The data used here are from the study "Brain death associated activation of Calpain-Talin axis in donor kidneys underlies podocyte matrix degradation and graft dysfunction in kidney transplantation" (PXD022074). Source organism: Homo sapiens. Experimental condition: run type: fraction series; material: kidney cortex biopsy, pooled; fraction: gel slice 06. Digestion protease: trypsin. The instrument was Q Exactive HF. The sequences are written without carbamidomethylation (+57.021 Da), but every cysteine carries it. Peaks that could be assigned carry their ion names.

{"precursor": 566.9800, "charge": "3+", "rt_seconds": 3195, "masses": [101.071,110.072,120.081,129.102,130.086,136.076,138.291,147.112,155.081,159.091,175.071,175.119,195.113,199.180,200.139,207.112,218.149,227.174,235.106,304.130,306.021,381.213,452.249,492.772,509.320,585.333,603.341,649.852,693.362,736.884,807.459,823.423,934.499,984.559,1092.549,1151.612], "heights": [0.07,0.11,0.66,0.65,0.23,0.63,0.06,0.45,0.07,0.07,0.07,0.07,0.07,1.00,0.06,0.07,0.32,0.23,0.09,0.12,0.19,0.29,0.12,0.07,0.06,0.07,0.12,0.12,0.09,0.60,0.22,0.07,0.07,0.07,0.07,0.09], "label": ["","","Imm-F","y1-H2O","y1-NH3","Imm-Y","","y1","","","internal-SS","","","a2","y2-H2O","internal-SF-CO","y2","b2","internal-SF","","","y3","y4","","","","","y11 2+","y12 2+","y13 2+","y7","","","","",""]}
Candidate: ILSSFTDKELLAYAK
Est. probability: 99%
Close rivals: none
Molecular formula: C79H127N17O24; Calculated monoisotopic mass: 1697.9240 Da; Matched intensity: 80%; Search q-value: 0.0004